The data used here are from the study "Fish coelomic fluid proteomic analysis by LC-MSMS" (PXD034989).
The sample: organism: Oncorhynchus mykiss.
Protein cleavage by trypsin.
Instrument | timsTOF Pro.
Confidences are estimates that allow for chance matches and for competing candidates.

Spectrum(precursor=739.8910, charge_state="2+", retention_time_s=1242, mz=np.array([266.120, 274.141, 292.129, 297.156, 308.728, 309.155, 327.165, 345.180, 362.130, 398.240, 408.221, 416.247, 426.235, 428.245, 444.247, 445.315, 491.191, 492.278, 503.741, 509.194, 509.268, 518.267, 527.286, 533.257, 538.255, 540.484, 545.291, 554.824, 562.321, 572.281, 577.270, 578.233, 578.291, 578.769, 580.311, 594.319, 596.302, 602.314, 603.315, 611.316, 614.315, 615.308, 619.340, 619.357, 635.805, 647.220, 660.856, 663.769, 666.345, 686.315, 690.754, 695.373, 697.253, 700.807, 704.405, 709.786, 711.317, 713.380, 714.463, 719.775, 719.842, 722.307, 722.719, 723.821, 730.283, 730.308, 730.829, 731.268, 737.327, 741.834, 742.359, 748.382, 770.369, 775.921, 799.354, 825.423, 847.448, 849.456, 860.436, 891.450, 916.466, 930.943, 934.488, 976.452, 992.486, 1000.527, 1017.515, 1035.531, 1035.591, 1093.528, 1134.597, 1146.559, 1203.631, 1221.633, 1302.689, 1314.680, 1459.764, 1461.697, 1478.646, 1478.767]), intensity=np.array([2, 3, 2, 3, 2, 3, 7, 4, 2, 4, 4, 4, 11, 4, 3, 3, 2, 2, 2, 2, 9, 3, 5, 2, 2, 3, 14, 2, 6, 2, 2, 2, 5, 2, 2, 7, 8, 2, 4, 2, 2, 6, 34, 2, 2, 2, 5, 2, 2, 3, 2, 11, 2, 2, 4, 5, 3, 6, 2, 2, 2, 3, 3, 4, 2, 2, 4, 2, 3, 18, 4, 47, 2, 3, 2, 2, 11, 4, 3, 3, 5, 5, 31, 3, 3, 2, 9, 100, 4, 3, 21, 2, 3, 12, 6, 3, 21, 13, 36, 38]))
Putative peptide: ASVSVTSVEGTQSVK
ID confidence: very high
Modified residues: none | Precursor mass error: +3.4 ppm | Bonds covered: 10 of 14
Fragment assignments: 562.321 [y5]; 619.340 [y6]; 748.382 [y7]; 847.448 [y8]; 934.488 [y9]; 1035.531 [y10]; 518.267 [y10²⁺]; 1134.597 [y11]; 1221.633 [y12]; 611.316 [y12²⁺]; 660.856 [y13²⁺]; 345.180 [b4]; 444.247 [b5]; 545.291 [b6]; 860.436 [b9]; 1146.559 [b12]; 602.314 [y6-NH3]; 916.466 [y9-H2O]; 1017.515 [y10-H2O]; 509.268 [y10-H2O²⁺]; 1203.631 [y12-H2O]; 1302.689 [y13-H2O]; 695.373 [y14-H2O²⁺]; 327.165 [b4-H2O]; 426.235 [b5-H2O]; 527.286 [b6-H2O]; 614.315 [b7-H2O]; 713.380 [b8-H2O]; 1314.680 [b14-H2O]; 416.247 [a5]; 1478.767 [precursor]; 274.141 [int(SVS)]